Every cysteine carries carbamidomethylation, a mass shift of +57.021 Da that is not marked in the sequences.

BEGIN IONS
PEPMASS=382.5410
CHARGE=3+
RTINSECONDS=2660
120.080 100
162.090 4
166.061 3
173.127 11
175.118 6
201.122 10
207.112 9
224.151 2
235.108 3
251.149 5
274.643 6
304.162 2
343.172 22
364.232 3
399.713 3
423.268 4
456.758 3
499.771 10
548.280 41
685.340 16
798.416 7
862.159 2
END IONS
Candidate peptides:
1) FSLIHPFER, probability 99%
Elemental formula: C55H80N14O13; Precursor error: -1.5 ppm; Matched intensity: 94%; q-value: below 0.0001; Organism: Caenorhabditis elegans; Neutral mass: 1144.601 Da; Stretches of unproven order: P6-F7
Identified fragments: 120.080 immonium F; 173.127 internal SL-CO; 175.118 y1; 201.122 internal SL; 207.112 a2; 235.108 b2; 251.149 internal IH; 274.643 y4++; 304.162 y2; 343.172 y5++; 364.232 internal LIH; 399.713 y6++; 499.771 y8++; 548.280 y4; 685.340 y5; 798.416 y6

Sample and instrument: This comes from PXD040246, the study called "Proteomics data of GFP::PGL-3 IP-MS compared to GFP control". The sample is from Caenorhabditis elegans. The enzyme used for digestion was trypsin. Fragmentation: HCD; instrument: Orbitrap Exploris 480.